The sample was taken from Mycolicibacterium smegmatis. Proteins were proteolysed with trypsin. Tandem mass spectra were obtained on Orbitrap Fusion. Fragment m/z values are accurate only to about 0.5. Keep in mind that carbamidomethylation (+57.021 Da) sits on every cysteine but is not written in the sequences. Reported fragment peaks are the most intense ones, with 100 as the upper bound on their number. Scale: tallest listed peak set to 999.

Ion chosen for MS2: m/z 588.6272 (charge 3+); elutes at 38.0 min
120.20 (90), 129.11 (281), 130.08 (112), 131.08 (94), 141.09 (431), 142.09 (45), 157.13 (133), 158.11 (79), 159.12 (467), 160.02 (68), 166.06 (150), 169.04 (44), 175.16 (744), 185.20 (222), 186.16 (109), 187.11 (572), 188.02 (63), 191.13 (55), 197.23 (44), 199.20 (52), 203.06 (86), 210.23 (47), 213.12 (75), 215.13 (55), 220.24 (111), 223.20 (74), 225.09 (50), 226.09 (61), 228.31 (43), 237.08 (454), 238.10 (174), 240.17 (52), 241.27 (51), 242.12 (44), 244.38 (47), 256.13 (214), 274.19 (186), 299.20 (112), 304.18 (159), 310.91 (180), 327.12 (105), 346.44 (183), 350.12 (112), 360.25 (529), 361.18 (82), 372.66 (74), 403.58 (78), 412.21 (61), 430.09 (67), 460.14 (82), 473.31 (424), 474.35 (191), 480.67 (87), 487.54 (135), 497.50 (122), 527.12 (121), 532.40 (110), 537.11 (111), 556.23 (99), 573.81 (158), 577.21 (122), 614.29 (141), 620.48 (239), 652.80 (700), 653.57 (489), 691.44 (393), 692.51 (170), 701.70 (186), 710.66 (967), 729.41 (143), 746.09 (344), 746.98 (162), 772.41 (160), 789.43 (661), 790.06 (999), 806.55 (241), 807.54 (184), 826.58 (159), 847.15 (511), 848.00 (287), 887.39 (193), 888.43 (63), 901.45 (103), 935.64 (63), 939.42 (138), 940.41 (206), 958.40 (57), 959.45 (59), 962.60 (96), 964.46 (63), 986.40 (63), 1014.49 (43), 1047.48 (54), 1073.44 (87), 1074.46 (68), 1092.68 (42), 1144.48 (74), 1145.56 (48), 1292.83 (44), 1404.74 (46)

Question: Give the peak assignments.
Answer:
y1+	175.16
y3+	360.25
y4+	473.31
y5+	620.48
y5++	310.91
y6+	691.44
y6++	346.44
y7+	806.55
y9+	962.60
y12++	652.80
y13++	710.66
y14++	746.09
y15++	789.43
y16++	847.15
b2+	187.11
b3+	274.19
b5+	460.14
b10+	958.40
b11+	1073.44
b12+	1144.48
b14+	1404.74
y1-H2O+	157.13
b2-H2O+	169.04
b3-H2O+	256.13
b4-H2O+	327.12
b10-H2O+	940.41
a2+	159.12
F immonium	120.20
y3+ M+1	361.18
y6+ M+1	692.51
b11+ M+1	1074.46
b12+ M+1	1145.56

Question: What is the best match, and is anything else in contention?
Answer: {"ADSADGREGVDAFLGKR": "99%"}

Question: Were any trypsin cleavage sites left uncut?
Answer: Missed cleavages: 2; C-terminal to R7 and K16.

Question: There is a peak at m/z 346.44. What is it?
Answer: That's y6++ at m/z 346.44, in other words the last 6 residues (AFLGKR), charge 2+.